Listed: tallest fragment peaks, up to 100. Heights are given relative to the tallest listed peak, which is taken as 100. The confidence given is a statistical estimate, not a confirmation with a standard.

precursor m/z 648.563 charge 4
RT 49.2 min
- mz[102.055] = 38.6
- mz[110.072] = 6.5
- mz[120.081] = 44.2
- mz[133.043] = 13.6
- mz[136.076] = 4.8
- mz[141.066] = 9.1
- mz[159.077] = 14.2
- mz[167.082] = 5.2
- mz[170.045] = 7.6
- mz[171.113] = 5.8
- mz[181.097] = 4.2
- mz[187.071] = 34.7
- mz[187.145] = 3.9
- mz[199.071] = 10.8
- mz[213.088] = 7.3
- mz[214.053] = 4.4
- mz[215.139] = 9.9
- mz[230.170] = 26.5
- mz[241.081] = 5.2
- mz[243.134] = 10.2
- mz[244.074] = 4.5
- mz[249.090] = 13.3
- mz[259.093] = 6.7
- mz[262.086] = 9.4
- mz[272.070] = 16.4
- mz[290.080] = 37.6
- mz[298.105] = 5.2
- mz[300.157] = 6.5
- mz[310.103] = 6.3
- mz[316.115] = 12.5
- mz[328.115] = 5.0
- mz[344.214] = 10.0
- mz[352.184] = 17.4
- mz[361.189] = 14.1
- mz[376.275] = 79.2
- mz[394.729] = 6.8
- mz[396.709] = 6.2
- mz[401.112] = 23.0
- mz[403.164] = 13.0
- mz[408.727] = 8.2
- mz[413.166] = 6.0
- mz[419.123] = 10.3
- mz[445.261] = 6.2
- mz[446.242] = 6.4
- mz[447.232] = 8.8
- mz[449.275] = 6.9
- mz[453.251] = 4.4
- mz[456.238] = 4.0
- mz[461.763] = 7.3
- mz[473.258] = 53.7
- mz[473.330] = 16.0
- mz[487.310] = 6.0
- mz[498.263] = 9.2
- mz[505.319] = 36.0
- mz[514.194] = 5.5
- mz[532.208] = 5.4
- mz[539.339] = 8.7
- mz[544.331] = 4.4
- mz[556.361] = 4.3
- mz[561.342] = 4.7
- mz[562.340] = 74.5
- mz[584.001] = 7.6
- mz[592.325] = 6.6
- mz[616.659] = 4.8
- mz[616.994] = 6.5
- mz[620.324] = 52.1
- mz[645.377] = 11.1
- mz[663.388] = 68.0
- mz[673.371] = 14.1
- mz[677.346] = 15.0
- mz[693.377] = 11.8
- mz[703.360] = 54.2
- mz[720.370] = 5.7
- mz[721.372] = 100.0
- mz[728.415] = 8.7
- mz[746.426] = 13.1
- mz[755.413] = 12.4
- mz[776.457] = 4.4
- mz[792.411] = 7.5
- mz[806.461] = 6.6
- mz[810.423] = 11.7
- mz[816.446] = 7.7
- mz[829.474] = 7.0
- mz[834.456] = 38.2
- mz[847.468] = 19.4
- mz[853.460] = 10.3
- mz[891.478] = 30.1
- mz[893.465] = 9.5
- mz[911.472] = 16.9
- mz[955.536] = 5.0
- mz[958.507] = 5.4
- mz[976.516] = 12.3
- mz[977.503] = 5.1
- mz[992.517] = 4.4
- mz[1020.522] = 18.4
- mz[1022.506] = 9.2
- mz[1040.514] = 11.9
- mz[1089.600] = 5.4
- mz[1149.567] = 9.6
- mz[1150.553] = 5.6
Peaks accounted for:
376.275: y1
505.319: y2
562.340: y3
663.388: y4
810.423: y5
911.472: y6
456.238: y6 2+
1040.514: y7
344.214: b1
473.258: b2
620.324: b3
721.372: b4
834.456: b5
891.478: b6
1020.522: b7
1149.567: b8
487.310: y2-H2O
544.331: y3-H2O
645.377: y4-H2O
746.426: y5-CH4SO
792.411: y5-H2O
396.709: y5-H2O 2+
847.468: y6-CH4SO
893.465: y6-H2O
447.232: y6-H2O 2+
976.516: y7-CH4SO
1022.506: y7-H2O
1089.600: y8-CH4SO
703.360: b4-H2O
816.446: b5-H2O
445.261: a2
592.325: a3
693.377: a4
806.461: a5
141.066: int. TG-H2O
159.077: int. TG
171.113: int. LG
187.071: int. GE
187.145: int. TL-CO
215.139: int. TL
241.081: int. EE-H2O
243.134: int. EL
249.090: int. TM[Oxidation]
259.093: int. EE
262.086: int. EC[Carbamidomethyl]-CO
272.070: int. EC[Carbamidomethyl]-H2O
290.080: int. EC[Carbamidomethyl]
298.105: int. GEE-H2O
300.157: int. LGE
316.115: int. GEE
401.112: int. EEC[Carbamidomethyl]-H2O
403.164: int. C[Carbamidomethyl]EL
419.123: int. EEC[Carbamidomethyl]
532.208: int. EC[Carbamidomethyl]EL
102.055: imm. E
120.081: imm. F
133.043: imm. C(cam)
230.170: cleaved tag
Interpretation: [TMT6plex]-NEFTLGEEC[Carbamidomethyl]ELETM[Oxidation]TGEK[TMT6plex]
Estimated confidence: secure
PTMs: a TMT 6/10/11-plex tag on the N-terminus, carbamidomethylation on C9, oxidation on M14 and a TMT 6/10/11-plex tag on K18 | Elemental formula: C103[13C]8H177N23[15N]2O41S2 | Calculated monoisotopic mass: 2590.2184 Da | Intensity explained: 79% | Cleavages seen: 15 of 17 | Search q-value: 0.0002 | Protein match: Fatty acid-binding protein, liver (Fabp1, P12710) | Residues: 61-78 | Organism: Mus musculus | Neutral mass: 2590.223 Da | Order not shown by the fragments: C9-L11

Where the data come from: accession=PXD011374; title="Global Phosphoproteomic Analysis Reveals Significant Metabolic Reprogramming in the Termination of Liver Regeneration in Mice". Sample: Mus musculus. Conditions of this sample: material: liver; extract: phosphopeptides (IMAC enrichment). The proteins were cleaved with trypsin. Instrument and fragmentation method: Q Exactive Plus, HCD.